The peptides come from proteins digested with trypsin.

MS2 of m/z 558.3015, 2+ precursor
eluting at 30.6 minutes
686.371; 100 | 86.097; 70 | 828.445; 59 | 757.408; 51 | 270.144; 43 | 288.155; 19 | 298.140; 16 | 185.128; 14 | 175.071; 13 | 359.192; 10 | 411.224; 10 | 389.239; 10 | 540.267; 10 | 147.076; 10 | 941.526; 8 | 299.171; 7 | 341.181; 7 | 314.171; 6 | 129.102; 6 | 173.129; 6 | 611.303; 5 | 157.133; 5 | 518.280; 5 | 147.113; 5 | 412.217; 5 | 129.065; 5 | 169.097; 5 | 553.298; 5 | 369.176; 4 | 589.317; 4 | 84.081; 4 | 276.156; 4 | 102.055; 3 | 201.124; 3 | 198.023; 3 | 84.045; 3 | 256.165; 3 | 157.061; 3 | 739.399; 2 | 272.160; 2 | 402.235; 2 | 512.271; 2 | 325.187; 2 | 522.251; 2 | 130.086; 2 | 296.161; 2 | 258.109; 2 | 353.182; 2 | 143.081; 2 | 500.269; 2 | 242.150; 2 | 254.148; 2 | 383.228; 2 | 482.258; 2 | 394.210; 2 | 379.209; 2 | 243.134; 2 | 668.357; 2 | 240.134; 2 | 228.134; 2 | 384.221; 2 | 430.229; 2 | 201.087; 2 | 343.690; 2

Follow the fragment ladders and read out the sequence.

With m/z 558.3015 and charge 2+, the precursor has a neutral mass of 1114.588 Da.

Reading from the C-terminal end, the y series starts at water plus a proton (19.018):
y1 147.113: +128.095 = K
y2 276.156: +129.043 = E
y3 389.239: +113.083 = L/I
y4 518.280: +129.041 = E
y5 589.317: +71.037 = A
y6 686.371: +97.054 = P
y7 757.408: +71.037 = A
y8 828.445: +71.037 = A
y9 941.526: +113.081 = L/I
Mass difference, last y ion to MH+: 174.07 = possibly S + S

b ions read from the N-terminal end; the starting point is a proton (1.007):
b2 175.071: +174.064 = possibly S + S
b3 288.155: +113.084 = L/I
b4 359.192: +71.037 = A
b5 430.229: +71.037 = A

That gives <174.064>LAAPAELEK; these steps do not settle the rest. Read L as L or I.

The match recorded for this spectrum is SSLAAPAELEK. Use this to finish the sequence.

174.064: SS, 174.064 by calculation
Total: 1114.587 Da calculated, 1114.588 Da from the precursor.

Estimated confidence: 0.99
Assigned peaks:
84.045 → imm(E-H2O)
84.081 → imm(K-NH3)
86.097 → imm(L/I)
102.055 → imm(E)
129.102 → y1-H2O
130.086 → y1-NH3
143.081 → int(AA)
147.076 → a2
147.113 → y1
157.061 → b2-H2O
157.133 → int(LA-CO)
169.097 → int(AP)
173.129 → int(SL-CO)
175.071 → b2
185.128 → int(LA)
201.087 → int(AE)
201.124 → int(SL)
240.134 → int(AAP)
243.134 → int(EL)
254.148 → int(SLA-H2O)
256.165 → int(LAA)
270.144 → b3-H2O
272.160 → int(SLA)
276.156 → y2
288.155 → b3
296.161 → int(AEL-H2O)
298.140 → int(PAE)
314.171 → int(AEL)
341.181 → b4-H2O
343.690 → y6++
359.192 → b4
369.176 → int(APAE)
379.209 → y7++
389.239 → y3
402.235 → a5
411.224 → int(PAEL)
412.217 → b5-H2O
430.229 → b5
500.269 → y4-H2O
518.280 → y4
540.267 → int(PAELE)
589.317 → y5
668.357 → y6-H2O
686.371 → y6
739.399 → y7-H2O
757.408 → y7
828.445 → y8
941.526 → y9